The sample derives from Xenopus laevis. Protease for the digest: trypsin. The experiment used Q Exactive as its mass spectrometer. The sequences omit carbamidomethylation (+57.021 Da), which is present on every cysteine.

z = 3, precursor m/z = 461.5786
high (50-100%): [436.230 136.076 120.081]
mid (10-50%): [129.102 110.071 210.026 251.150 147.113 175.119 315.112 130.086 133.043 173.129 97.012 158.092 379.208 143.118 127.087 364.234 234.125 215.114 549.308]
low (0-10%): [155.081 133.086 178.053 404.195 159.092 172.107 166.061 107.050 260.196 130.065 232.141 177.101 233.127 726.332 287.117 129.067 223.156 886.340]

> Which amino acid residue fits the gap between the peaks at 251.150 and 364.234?
That is a gap of 113.084, so it matches leucine or isoleucine (L/I) (residue mass 113.084).

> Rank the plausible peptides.
#1 IHIYGYSLGFGR, confident, 99%

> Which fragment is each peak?
110.07: imm. H; 120.08: imm. F; 136.08: imm. Y; 158.09: y1-NH3; 175.12: y1; 215.11: y2-NH3; 223.16: a2; 232.14: y2; 251.15: b2; 364.23: b3; 379.21: y3; 436.23: y4; 549.31: y5

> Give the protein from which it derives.
14 kDa phosphohistidine phosphatase (phpt1.L, Q3B8E1), residues 84 to 95.